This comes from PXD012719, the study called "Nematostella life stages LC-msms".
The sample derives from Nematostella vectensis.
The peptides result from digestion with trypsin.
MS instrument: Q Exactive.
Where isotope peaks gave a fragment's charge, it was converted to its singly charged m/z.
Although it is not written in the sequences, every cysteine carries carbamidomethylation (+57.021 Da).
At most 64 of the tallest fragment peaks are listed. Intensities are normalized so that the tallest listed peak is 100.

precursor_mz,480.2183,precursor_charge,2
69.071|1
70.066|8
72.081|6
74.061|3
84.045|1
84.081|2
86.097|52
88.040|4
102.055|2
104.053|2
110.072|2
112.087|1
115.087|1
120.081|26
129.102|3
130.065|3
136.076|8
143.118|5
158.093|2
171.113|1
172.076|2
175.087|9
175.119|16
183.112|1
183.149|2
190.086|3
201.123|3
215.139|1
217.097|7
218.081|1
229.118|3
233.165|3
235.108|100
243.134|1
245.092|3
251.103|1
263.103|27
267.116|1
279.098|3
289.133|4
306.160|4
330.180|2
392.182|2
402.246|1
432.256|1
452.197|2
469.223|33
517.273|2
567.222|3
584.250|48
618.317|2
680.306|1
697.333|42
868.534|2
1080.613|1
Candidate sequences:
  DFIDYMR [very strong]
Chemical formula: C43H62N10O13S; Matched intensity: 83%; Bond coverage: 5 of 6; Observed mass: 958.422 Da; Residues the ladder does not order: D1-F2
Ions assigned:
86.097 imm. L/I
88.040 a1
104.053 imm. M
112.087 imm. R-17
120.081 imm. F
136.076 imm. Y
158.093 y1-17
175.119 y1
201.123 ID-28 internal
229.118 ID internal
235.108 a2
245.092 b2-18
251.103 DY-28 internal
263.103 b2
279.098 DY internal
289.133 y2-17
306.160 y2
392.182 IDY internal
452.197 y3-17
469.223 y3
567.222 y4-17
584.250 y4
680.306 y5-17
697.333 y5